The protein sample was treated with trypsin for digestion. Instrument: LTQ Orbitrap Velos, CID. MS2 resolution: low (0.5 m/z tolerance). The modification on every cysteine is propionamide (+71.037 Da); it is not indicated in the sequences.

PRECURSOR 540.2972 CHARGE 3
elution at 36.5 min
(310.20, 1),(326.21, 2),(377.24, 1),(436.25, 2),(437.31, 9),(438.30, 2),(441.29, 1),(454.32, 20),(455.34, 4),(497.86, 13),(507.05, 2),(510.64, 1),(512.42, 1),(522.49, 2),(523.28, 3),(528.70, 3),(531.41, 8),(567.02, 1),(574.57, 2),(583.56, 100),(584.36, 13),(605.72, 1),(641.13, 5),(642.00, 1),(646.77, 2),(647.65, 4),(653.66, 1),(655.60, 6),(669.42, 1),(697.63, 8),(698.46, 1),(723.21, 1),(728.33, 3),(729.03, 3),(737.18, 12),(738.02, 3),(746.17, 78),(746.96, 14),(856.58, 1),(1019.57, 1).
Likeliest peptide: KPIDPWGRPYVYK
Confidence: almost certain
Theoretical neutral mass: 1617.8667 Da | Error: +1.9 ppm | Explained intensity: 73%
Peaks accounted for:
y9++	583.56
y10++	641.13
y11++	697.63
y12++	746.17
y12+++	497.86
b4	454.32
b11++	655.60
b4-H2O	436.25
a5	523.28
b4-NH3 or b11+++	437.31
b4 isotope	455.34